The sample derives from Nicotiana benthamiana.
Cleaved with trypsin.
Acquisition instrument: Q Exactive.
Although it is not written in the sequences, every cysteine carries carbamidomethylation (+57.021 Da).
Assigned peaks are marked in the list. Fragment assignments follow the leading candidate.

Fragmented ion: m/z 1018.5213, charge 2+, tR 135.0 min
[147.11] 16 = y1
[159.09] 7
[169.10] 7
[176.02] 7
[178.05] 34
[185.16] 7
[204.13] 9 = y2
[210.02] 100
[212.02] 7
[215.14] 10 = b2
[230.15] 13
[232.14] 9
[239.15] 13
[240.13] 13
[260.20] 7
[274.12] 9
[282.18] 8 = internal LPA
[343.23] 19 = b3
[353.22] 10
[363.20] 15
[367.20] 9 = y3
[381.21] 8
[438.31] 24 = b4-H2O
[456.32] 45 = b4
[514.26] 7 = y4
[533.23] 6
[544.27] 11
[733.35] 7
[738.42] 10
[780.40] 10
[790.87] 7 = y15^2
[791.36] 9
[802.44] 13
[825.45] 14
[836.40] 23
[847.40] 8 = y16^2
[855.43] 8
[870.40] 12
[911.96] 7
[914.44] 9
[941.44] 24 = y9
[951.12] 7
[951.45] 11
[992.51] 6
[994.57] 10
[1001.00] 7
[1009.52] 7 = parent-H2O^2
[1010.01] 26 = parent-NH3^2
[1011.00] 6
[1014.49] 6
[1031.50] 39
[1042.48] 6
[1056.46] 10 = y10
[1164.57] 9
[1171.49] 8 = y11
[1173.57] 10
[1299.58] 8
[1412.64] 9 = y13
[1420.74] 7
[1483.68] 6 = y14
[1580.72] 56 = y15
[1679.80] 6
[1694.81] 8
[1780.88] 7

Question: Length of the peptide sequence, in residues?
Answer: 19 residues in total.

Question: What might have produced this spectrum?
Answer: ITKLPALQDDGPASDFYGK
Estimated confidence: near certain, 99%

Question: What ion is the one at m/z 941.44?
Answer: m/z 941.44 represents y9, namely the last 9 residues (GPASDFYGK), charge 1+.

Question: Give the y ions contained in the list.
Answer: y1, y2, y3, y4, y9, y10, y11, y13, y14, y15 and y16.